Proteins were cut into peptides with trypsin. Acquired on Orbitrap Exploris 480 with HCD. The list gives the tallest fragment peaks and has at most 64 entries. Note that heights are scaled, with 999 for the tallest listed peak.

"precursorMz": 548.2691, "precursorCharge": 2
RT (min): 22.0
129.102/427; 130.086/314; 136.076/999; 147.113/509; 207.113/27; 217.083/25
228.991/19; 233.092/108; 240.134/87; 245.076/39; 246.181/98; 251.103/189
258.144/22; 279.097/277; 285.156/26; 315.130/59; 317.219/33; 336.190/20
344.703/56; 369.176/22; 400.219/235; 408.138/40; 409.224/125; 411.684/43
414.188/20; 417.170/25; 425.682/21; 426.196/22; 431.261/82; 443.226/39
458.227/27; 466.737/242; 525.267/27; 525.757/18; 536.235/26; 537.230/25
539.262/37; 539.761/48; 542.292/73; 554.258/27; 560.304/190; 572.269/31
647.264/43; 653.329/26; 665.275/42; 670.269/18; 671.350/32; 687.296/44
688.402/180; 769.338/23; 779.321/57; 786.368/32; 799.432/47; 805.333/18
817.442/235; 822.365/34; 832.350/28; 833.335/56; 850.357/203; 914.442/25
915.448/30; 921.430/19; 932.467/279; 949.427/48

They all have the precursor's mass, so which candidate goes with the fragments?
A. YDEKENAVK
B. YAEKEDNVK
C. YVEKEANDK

Chosen: A (YDEKENAVK). The b and y ion matches total 19 for A, 7 for B and 4 for C.

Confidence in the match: 0.99
Fragment assignments: y1-18 129.102, y1-17 130.086, immonium Y 136.076, y1 147.113, DE-28 internal 217.083, EK-18 internal 240.134, DE internal 245.076, y2 246.181, a2 251.103, EK internal 258.144, b2 279.097, NAV internal 285.156, ENA internal 315.130, y3 317.219, y6-17^2 336.190, y6^2 344.703, y7-18^2 400.219, b3 408.138, y7^2 409.224, b7-17^2 417.170, b7^2 425.682, y4 431.261, KENA internal 443.226, y8-17^2 458.227, y8^2 466.737, b4 536.235, prec-18^2 539.262, prec-17^2 539.761, y5-18 542.292, y5 560.304, b5-18 647.264, b5 665.275, y6 688.402, b6 779.321, y7-18 799.432, y7 817.442, a7 822.365, b7-18 832.350, b7-17 833.335, b7 850.357, y8-17 915.448, a8 921.430, y8 932.467, b8 949.427